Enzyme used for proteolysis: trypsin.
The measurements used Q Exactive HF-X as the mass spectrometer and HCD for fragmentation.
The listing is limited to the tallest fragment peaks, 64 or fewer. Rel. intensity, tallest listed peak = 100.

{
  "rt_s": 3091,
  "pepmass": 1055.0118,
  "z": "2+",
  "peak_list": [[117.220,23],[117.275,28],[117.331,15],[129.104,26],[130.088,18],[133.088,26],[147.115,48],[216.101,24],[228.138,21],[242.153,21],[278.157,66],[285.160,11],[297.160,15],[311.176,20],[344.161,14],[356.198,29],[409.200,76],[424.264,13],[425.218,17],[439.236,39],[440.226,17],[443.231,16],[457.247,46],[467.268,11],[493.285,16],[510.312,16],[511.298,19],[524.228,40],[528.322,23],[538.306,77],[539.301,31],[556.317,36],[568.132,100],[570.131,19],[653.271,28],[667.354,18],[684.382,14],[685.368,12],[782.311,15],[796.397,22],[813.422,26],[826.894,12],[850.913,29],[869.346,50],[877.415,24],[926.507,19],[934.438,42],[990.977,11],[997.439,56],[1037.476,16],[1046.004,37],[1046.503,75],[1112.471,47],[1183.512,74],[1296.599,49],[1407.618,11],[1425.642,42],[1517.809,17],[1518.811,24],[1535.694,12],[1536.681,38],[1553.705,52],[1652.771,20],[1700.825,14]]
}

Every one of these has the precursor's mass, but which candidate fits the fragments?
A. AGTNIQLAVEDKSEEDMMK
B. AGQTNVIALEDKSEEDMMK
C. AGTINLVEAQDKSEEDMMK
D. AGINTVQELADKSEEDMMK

Answer: D
The matched b and y ions number 16 for A, 13 for B, 15 for C and 26 for D.

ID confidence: 99%
Ions assigned: y1-H2O = 129.104, y1-NH3 = 130.088, y1 = 147.115, NT internal = 216.101, IN internal = 228.138, b3 = 242.153, y2 = 278.157, GIN internal = 285.160, b4 = 356.198, y3 = 409.200, b5-H2O = 439.236, NTVQ internal = 443.231, b5 = 457.247, y4 = 524.228, a6 = 528.322, b6-H2O = 538.306, b6 = 556.317, y5 = 653.271, b7-NH3 = 667.354, b7 = 684.382, y6 = 782.311, b8-NH3 = 796.397, b8 = 813.422, y14²⁺ = 826.894, b16²⁺ = 850.913, y7 = 869.346, y15²⁺ = 877.415, b9 = 926.507, y16²⁺ = 934.438, y17²⁺ = 990.977, y8 = 997.439, prec-H2O²⁺ = 1046.004, prec-NH3²⁺ = 1046.503, y9 = 1112.471, y10 = 1183.512, y11 = 1296.599, y12 = 1425.642, y13-H2O = 1535.694, y13-NH3 = 1536.681, y13 = 1553.705, y14 = 1652.771, b16 = 1700.825